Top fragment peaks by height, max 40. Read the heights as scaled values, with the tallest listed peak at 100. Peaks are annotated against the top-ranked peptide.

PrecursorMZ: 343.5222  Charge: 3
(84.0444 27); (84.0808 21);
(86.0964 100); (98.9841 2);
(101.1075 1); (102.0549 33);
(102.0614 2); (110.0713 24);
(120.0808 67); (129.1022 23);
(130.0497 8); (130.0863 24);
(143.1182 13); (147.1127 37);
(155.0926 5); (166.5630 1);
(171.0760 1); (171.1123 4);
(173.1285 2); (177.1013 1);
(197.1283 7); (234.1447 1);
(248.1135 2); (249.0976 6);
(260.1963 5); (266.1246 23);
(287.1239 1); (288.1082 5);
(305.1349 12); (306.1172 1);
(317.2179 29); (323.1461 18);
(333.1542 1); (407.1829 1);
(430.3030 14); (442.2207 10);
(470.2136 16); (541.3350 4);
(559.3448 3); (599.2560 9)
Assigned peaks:
84.0444	imm(E-H2O)
84.0808	imm(K-NH3)
86.0964	imm(L/I)
101.1075	imm(K)
102.0549	imm(E)
110.0713	imm(H)
120.0808	imm(F)
129.1022	y1-H2O
130.0863	y1-NH3
143.1182	internal IG-CO
147.1127	y1
171.1123	internal IG
248.1135	b2-H2O
249.0976	b2-NH3
260.1963	y2
266.1246	b2
305.1349	b3-H2O
306.1172	b3-NH3
317.2179	y3
323.1461	b3
333.1542	internal QGF
430.3030	y4
442.2207	a4
470.2136	b4
541.3350	y5-H2O
559.3448	y5
599.2560	b5
Suggested sequence: HQGFEIGLK - very strong, 99%
Modified residues: none
Chemical formula: C47H73N13O13
Precursor mass error: -0.3 ppm
Cleavages seen: 7 of 8

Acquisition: Recorded for this sample: organism: Helicobacter pylori. Cleaved with trypsin.